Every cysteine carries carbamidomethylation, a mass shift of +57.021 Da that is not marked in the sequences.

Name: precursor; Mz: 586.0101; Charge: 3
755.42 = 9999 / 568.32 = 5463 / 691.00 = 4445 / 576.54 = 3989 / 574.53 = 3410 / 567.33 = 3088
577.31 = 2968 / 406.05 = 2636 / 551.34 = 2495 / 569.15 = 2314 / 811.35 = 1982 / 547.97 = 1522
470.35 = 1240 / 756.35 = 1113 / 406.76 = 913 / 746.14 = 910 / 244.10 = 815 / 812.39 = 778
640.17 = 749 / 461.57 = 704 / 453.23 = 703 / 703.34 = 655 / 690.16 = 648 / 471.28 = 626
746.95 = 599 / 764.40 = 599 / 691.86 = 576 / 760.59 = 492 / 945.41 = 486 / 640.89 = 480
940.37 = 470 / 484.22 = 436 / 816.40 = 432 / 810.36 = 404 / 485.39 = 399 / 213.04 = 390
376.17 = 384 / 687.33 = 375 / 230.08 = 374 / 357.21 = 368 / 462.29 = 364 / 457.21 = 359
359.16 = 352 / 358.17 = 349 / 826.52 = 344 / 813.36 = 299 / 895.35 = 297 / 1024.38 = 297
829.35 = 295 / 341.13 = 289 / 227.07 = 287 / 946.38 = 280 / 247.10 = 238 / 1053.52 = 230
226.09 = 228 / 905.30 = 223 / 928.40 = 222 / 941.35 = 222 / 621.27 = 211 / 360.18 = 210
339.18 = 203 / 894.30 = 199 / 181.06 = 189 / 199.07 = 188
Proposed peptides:
1. NK[Label:2H(4)]ETLIIEPEK[Label:2H(4)]NASR[Label:13C(6)] 99%
Molecular formula: C68[13C]6H120[2H]8N22O26; Theoretical neutral mass: 1755.0074 Da; Precursor mass error: +0.6 ppm; Share of listed intensity explained: 55%; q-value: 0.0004; From protein: Protein phosphatase 1 regulatory subunit 12A (PPP1R12A, O14974); Residues: 319-333; Organism: Homo sapiens; Order not fixed by the main ion series: T4-I6, P9-K11, A13-S14
Explained peaks: 181.06 -> y1, 247.10 -> b2, 339.18 -> y3, 359.16 -> b3-NH3, 376.17 -> b3, 406.05 -> y7 2+, 453.23 -> y4, 547.97 -> y14 3+, 567.33 -> y5-H2O, 568.32 -> y5-NH3, 569.15 -> y5-NH3 isotope, 691.00 -> y12 2+, 703.34 -> b6, 755.42 -> y13 2+, 811.35 -> y7, 812.39 -> y7 isotope, 816.40 -> b7, 940.37 -> y8, 941.35 -> y8 isotope, 945.41 -> b8, 946.38 -> b8 isotope, 1053.52 -> y9

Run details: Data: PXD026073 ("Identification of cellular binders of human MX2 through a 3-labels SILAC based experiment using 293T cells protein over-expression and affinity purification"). Origin (species): Homo sapiens. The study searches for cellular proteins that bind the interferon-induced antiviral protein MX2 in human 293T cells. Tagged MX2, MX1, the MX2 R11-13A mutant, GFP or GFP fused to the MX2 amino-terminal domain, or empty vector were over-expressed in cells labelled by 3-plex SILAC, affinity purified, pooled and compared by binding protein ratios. Sample details: strain: 293T; material: cell lysate; extract: streptavidin affinity purification. Protein digestion was performed with trypsin. The peptides were measured on LTQ Orbitrap Velos. Fragment tolerance: 0.5 m/z.